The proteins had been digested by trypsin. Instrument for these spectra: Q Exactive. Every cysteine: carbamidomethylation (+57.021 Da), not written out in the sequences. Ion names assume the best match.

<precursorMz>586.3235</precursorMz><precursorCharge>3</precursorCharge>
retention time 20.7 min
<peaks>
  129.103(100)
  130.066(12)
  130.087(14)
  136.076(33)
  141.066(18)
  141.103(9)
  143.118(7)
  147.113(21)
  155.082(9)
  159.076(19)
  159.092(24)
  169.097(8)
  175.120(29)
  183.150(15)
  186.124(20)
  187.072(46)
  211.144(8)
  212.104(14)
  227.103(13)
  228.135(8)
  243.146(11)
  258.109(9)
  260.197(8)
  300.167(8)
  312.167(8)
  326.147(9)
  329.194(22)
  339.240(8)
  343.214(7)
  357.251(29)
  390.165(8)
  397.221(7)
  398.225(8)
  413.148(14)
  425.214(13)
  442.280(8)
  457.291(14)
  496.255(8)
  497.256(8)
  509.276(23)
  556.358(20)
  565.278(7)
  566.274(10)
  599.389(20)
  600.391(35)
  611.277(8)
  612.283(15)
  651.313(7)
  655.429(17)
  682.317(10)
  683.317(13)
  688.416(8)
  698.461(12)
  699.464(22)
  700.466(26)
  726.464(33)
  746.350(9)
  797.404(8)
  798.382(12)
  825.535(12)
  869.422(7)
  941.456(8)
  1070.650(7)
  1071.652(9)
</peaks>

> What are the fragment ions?
Y immonium (136.076), W immonium (159.092), b2-NH3 (169.097), y1 (175.120), b2 (186.124), b3 (243.146), internal KGN (300.167), y3-NH3 (312.167), y3 (329.194), internal PEY (390.165), internal KGNP (397.221), y4 (457.291), y5 (556.358), b6-H2O (565.278), y6 (655.429), y7 (726.464), b7 (746.350), y8 (825.535)

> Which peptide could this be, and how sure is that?
GKGNPEYWVAVVKPGR (confidence 0.99)

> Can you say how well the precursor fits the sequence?
+3.8 ppm, based on a calculated m/z of 586.3213.

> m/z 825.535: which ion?
m/z 825.535, ion y8, the last 8 residues (VAVVKPGR), charge 1+.